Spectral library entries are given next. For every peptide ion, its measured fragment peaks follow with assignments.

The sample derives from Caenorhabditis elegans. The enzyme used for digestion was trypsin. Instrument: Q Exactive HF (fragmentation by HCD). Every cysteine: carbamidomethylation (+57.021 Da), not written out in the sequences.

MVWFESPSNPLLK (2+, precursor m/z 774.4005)
120.081  0.06 imm F
147.113  0.07 y1
158.100  0.06
159.092  1.00 imm W
203.121  0.35 a2
231.117  0.10 b2
289.134  0.07
306.160  0.25
417.199  0.11 b3
470.337  0.23 y4
768.463  0.30 y7
855.497  0.29 y8
984.524  0.17 y9
1131.604  0.23 y10
1317.685  0.08 y11
Confidence: confident, 99%